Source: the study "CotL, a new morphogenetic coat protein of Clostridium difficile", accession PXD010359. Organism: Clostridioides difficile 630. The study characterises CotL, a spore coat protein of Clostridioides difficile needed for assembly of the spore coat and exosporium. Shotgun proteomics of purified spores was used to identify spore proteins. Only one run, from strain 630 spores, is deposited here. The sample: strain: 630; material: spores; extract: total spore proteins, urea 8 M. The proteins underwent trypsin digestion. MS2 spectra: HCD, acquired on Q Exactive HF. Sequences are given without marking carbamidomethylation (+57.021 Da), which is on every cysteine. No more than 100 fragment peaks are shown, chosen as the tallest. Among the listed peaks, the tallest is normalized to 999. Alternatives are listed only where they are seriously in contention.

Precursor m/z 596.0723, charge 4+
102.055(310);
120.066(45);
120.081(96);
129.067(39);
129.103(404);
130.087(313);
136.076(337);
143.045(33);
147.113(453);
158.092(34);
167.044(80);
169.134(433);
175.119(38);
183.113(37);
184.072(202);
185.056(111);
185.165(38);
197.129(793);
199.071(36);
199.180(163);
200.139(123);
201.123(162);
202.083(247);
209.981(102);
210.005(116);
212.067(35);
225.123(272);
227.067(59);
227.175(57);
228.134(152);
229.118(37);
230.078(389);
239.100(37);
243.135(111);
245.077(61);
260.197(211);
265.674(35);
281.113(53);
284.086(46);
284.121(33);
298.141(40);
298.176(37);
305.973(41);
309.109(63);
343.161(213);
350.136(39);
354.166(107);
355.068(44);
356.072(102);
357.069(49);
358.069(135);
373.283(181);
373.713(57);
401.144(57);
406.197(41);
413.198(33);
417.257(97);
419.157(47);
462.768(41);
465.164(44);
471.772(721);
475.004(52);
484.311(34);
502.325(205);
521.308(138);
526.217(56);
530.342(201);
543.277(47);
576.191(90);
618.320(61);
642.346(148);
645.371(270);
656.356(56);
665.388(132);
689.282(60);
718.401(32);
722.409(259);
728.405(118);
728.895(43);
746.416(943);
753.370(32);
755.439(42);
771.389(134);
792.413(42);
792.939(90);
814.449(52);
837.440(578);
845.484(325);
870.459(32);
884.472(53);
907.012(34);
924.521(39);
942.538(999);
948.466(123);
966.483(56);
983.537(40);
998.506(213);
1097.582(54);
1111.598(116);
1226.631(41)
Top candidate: NDLNLDLKGLEDVPVTDINRK
Confidence: confident, 99%
Could also be: none
Mods: none
Chemical formula: C102H173N29O36
Monoisotopic mass: 2380.2598 Da
Precursor mass error: +0.1 ppm
Intensity explained: 43%
Bonds covered: 10 of 20
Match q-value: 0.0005
Source protein: CBS domain-containing protein (CD630_13560, Q18BL8)
Residues: 61-81
Annotated peaks: 102.06 = imm. E | 129.10 = y1-H2O | 130.09 = y1-NH3 | 147.11 = y1 | 202.08 = a2 | 212.07 = b2-H2O | 230.08 = b2 | 265.67 = y4^2+ | 298.18 = PVT internal | 343.16 = b3 | 373.71 = y6^2+ | 417.26 = y3 | 462.77 = y8-H2O^2+ | 471.77 = y8^2+ | 521.31 = y9^2+ | 530.34 = y4 | 645.37 = y5 | 746.42 = y6 | 845.48 = y7 | 924.52 = y8-H2O | 942.54 = y8 | 966.48 = b9-NH3